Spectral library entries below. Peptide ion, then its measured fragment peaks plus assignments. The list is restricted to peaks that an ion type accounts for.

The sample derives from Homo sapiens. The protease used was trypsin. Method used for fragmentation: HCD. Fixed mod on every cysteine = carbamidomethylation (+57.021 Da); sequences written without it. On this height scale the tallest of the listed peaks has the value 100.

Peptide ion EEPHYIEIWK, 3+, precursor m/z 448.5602
m=102.056 i=66 (a1+)
m=110.072 i=29 (imm H)
m=129.103 i=75 (y1-H2O+)
m=130.087 i=56 (y1-NH3+)
m=136.076 i=69 (imm Y)
m=147.113 i=100 (y1+)
m=159.092 i=93 (imm W)
m=231.098 i=29 (a2+)
m=241.082 i=90 (b2-H2O+)
m=316.168 i=15 (y2-NH3+)
m=333.192 i=99 (y2+)
m=398.181 i=24 (PHY internal)
m=446.277 i=30 (y3+)
m=475.194 i=31 (b4-H2O+)
m=494.766 i=89 (y7++)
m=543.296 i=65 (y8++)
m=557.309 i=26 (y4-H2O+)
m=575.320 i=46 (y4+)
m=638.255 i=36 (b5-H2O+)
m=640.313 i=19 (PHYIE internal)
m=688.407 i=26 (y5+)
m=751.344 i=26 (b6-H2O+)
m=753.392 i=16 (PHYIEI internal)
m=851.468 i=57 (y6+)
m=880.389 i=14 (b7-H2O+)
Confidence: confident, 99%